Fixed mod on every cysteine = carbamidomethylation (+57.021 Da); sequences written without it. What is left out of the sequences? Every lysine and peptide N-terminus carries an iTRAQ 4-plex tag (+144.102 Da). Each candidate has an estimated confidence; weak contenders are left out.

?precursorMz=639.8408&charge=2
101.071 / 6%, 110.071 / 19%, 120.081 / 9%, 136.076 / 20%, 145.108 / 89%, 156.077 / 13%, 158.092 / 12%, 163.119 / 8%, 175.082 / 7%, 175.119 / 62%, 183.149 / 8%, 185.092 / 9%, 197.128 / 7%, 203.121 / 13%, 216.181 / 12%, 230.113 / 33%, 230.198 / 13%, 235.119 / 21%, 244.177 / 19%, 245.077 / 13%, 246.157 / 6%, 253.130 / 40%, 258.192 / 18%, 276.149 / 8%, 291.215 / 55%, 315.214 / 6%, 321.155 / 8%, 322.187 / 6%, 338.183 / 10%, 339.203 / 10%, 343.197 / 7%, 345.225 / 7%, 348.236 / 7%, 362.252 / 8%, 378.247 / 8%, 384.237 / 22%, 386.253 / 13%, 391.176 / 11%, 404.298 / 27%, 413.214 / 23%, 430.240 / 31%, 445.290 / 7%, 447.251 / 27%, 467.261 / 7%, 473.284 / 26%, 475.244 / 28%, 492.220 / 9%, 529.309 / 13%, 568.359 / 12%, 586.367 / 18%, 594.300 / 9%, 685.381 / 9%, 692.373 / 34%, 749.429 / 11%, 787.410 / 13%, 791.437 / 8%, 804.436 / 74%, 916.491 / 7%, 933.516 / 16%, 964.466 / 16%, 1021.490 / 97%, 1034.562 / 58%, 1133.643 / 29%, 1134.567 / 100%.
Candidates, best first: {"LGCPLQQYR": 0.99}
Modified residues: only the fixed ones | Calculated monoisotopic mass: 1277.6672 Da | Precursor mass error: -0.1 ppm | Bond coverage: 6 of 8 | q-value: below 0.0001 | Protein: Protein phosphatase Slingshot homolog 3 (Ssh3, Q8K330) | Organism: Mus musculus | Residues the ladder does not order: P4-L5
Ions assigned:
* 175.12 = y1
* 338.18 = y2
* 594.30 = y4
* 804.44 = y6
* 964.47 = y7
* 1021.49 = y8
* 258.19 = b1
* 315.21 = b2
* 475.24 = b3
* 685.38 = b5
* 158.09 = y1-NH3
* 321.16 = y2-NH3
* 787.41 = y6-NH3
* 230.20 = a1
* 447.25 = a3
* 339.20 = internal PLQ
* 467.26 = internal PLQQ
* 101.07 = immonium Q
* 136.08 = immonium Y
* 145.11 = tag ion

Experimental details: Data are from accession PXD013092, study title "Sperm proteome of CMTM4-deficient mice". Organism of origin: Mus musculus. The sample: material: sperm; itraq mix: Cmtm4 knockout and wild type. Protease used: trypsin. Acquisition instrument: Q Exactive.